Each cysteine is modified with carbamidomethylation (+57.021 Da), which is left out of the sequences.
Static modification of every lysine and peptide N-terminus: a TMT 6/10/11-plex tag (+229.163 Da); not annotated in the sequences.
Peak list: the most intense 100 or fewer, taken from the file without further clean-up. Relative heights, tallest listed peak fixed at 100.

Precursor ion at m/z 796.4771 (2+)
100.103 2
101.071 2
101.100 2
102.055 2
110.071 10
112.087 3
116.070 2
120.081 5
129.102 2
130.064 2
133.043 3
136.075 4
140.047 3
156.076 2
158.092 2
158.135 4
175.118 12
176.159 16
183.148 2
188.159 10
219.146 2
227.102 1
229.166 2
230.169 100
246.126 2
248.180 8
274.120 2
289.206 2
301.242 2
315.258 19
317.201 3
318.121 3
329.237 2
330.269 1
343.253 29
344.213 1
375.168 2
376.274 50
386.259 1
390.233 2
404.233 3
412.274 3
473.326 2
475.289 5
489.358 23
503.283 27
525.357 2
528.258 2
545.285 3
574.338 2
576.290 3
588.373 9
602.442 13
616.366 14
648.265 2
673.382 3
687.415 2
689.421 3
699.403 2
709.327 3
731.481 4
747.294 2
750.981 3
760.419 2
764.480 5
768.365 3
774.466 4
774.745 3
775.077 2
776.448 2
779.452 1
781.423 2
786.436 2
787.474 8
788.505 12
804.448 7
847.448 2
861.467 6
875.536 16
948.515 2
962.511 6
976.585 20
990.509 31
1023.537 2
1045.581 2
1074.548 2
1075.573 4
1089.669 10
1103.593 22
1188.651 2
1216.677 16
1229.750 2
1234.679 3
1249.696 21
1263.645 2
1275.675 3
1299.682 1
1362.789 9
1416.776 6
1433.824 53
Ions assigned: 376.274 -> y1 +K, 489.358 -> y2 +I, 602.442 -> y3 +I, 731.481 -> y4 +E, 788.505 -> y5 +G, 875.536 -> y6 +S, 976.585 -> y7 +T, 1089.669 -> y8 +L, 1249.696 -> y9 +C, 343.253 -> b1 +L, 503.283 -> b2 +C, 616.366 -> b3 +L, 804.448 -> b5 +TS, 861.467 -> b6 +G, 990.509 -> b7 +E, 1103.593 -> b8 +I, 1216.677 -> b9 +I, 699.403 -> b4-H2O, 786.436 -> b5-H2O, 315.258 -> a1, 475.289 -> a2, 588.373 -> a3, 776.448 -> a5, 962.511 -> a7, 787.474 -> precursor-H2O++, 246.126 -> internal CL-CO, 274.120 -> internal CL, 375.168 -> internal CLT, 102.055 -> immonium E, 133.043 -> immonium C(cam), 230.169 -> whole tag
Top candidate: LCLTSGEIIK
Confidence: almost certain, 99%
Lower-ranked matches: -
Molecular formula: C65[13C]8H128N14[15N]2O20S | Monoisotopic mass: 1590.9421 Da | Mass error: -1.5 ppm | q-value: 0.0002 | Protein: Dynein heavy chain 1, axonemal (NEMVEDRAFT_v1g60046, A7S0X9) | Residues: 1885-1894 | Taxon: Nematostella vectensis | Order not shown by the fragments: none

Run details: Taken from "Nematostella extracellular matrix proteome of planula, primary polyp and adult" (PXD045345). This one is from Nematostella vectensis. The sample: material: decellularized mesoglea (extracellular matrix). Digestion: trypsin. Instrument: Q Exactive.